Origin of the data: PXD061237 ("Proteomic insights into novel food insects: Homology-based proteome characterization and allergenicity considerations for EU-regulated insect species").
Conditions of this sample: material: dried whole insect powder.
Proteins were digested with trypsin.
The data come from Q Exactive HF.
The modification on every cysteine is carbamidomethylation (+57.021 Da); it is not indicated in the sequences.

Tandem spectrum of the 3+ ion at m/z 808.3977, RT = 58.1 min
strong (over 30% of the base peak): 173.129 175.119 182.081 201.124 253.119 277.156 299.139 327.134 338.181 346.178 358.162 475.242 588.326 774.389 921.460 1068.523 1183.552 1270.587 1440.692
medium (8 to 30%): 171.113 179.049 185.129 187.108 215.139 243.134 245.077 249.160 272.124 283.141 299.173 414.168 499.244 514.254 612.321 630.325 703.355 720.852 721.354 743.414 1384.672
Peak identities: 175.119: y1; 338.181: y2; 475.242: y3; 588.326: y4; 703.355: y5; 774.389: y6; 921.460: y7; 1068.523: y8; 1183.552: y9; 1270.587: y10; 1440.692: y12; 720.852: y12^2; 201.124: b2; 346.178: b3-H2O; 173.129: a2; 171.113: int(GL); 215.139: int(LE-CO); 243.134: int(LE); 245.077: int(ED); 249.160: int(YL-CO); 272.124: int(DVG); 277.156: int(YL); 299.139: int(YY-CO); 327.134: int(YY); 358.162: int(LED); 414.168: int(SYY); 721.354: y12^2 M+1
Interpretation: LSYYLEDVGLSDFFADLHYR
Match confidence: 0.99
Also possible: n/a
Modifications: none
Chemical formula: C114H159N25O34
Error: +9.5 ppm
Intensity explained: 79%
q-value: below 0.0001
Protein match: Hexamerin-like protein 4 (E0WBM9)
Position in protein: 208-227
Residues the ladder does not order: L1-S2, Y3-V8, G9-L10